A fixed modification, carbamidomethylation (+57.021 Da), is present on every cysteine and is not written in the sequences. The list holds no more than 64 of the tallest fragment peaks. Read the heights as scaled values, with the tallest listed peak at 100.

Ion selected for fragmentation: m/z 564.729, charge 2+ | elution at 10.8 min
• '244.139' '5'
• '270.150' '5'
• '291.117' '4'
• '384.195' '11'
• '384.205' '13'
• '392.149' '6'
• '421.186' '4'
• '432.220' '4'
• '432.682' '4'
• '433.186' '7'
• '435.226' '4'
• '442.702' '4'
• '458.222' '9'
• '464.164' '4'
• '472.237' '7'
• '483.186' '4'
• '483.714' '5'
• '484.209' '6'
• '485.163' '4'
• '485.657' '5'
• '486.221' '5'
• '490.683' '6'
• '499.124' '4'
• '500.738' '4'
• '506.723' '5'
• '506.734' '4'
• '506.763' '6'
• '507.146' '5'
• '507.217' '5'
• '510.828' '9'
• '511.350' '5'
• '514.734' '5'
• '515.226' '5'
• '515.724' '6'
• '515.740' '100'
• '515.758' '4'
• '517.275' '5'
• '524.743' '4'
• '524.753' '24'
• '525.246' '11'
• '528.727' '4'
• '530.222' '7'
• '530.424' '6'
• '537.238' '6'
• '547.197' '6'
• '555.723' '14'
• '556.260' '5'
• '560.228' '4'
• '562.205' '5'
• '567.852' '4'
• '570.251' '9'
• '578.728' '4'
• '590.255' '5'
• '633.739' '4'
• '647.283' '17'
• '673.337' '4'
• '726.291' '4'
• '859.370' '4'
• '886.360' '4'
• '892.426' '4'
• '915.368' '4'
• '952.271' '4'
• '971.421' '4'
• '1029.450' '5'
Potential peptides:
#1 RSAS(ph)PERMD (confidence 0.80)
#2 RS(ph)ASPERMD (confidence 0.15)
The peaks do not settle the modification site.
Protein: Serine/arginine-rich splicing factor 7 (SRSF7, Q16629)
Residues: 230-238
Protein's organism: Homo sapiens
Precursor neutral mass: 1127.443 Da
Explained peaks for the leading candidate: 421.186 [y3], 647.283 [y5], 244.139 [b2], 432.682 [b7^2], 384.195 [b4-H3PO4], 464.164 [b4-H2O], 562.205 [b5-NH3], 515.740 [precursor-H3PO4^2], 555.723 [precursor-H2O^2]

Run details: Sampled organism(s): Homo sapiens. Sample conditions: strain: HEK293T; material: cell lysate; extract: TiO2 phosphopeptide enrichment. Enzyme used for proteolysis: trypsin.